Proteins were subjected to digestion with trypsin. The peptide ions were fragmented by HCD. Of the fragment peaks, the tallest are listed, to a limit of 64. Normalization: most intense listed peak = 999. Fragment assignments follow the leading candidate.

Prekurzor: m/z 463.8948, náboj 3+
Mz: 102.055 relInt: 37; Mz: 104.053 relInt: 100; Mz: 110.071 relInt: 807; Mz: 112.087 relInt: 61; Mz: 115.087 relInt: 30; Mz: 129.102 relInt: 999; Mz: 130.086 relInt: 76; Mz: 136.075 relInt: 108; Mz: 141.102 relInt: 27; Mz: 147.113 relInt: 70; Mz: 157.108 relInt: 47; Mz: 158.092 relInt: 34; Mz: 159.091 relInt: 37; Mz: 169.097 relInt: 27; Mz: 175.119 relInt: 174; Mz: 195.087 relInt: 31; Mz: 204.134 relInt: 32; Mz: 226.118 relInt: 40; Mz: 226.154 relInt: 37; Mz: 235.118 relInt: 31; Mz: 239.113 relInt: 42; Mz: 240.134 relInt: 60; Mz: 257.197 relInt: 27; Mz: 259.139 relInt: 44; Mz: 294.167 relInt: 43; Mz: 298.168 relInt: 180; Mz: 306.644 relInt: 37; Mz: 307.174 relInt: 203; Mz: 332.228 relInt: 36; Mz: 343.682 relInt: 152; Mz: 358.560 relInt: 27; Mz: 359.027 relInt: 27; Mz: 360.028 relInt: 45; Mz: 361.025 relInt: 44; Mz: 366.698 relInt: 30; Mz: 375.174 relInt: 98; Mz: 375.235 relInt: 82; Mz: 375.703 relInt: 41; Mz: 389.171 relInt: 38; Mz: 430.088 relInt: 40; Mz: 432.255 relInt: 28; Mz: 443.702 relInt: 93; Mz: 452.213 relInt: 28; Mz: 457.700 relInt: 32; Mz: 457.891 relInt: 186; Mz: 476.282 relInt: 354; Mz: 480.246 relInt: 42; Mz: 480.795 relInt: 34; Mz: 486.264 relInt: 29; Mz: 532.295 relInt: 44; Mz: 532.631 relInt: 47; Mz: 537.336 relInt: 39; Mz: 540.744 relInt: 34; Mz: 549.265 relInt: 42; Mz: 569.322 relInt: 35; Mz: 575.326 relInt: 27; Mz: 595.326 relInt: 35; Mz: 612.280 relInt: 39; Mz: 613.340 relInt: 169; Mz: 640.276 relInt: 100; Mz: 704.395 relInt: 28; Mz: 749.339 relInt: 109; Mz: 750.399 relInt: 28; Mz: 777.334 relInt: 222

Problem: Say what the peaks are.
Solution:
| m/z | ion |
|---|---|
| 110.071 | H immonium |
| 112.087 | R-NH3 immonium |
| 157.108 | y1-H2O |
| 158.092 | y1-NH3 |
| 159.091 | W immonium |
| 175.119 | y1 |
| 239.113 | internal HT |
| 259.139 | y2-NH3 |
| 294.167 | b2 |
| 298.168 | y5-H2O²⁺ |
| 307.174 | y5²⁺ |
| 366.698 | y6-H2O²⁺ |
| 375.235 | y3 |
| 375.703 | y6²⁺ |
| 389.171 | b5²⁺ |
| 457.700 | b6²⁺ |
| 457.891 | precursor-H2O³⁺ |
| 476.282 | y4 |
| 480.246 | b3 |
| 595.326 | y5-H2O |
| 612.280 | a4 |
| 613.340 | y5 |
| 640.276 | b4 |
| 749.339 | a5 |
| 750.399 | y6 |
| 777.334 | b5 |

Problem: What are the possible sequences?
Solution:
- RHWC(cam)HHTVTR, 99%

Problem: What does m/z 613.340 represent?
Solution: At m/z 613.340 the ion is y5, which denotes the last 5 residues (HTVTR), charge 1+.

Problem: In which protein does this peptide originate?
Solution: Collagen alpha-1(XXVI) chain (COL26A1, Q96A83), residues 53 to 62.

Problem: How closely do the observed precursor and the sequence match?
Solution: The error is -0.5 ppm relative to the theoretical m/z of 463.8950.